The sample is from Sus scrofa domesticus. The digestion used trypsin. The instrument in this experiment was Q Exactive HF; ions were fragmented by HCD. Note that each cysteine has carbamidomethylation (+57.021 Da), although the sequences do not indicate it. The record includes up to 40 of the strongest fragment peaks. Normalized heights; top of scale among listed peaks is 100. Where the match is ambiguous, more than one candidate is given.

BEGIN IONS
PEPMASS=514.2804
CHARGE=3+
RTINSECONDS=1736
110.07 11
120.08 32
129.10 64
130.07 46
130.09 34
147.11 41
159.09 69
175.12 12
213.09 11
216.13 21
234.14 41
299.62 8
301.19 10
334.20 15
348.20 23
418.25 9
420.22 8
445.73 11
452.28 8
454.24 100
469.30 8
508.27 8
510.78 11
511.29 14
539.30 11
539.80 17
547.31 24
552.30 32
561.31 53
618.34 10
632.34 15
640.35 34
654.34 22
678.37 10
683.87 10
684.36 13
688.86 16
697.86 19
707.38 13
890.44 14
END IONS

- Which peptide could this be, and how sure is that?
  VRGRPEPDITWSK [99%]

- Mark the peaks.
  454.24: b8 2+ | 159.09: immonium W | 129.10: y1-H2O | 561.31: b10 2+ | 147.11: y1 | 234.14: y2 | 130.09: y1-NH3 | 552.30: b10-H2O 2+ | 348.20: b6 2+ | 654.34: b11 2+ | 216.13: y2-H2O | 697.86: b12 2+ | 688.86: b12-H2O 2+ | 511.29: b9 2+ 13C | 890.44: b8-NH3 | 445.73: b8-NH3 2+ | 510.78: b9 2+ | 213.09: internal-PD | 678.37: b6-NH3 | 420.22: y3 | 508.27: p-H2O 3+ | 452.28: b4-NH3 | 469.30: b4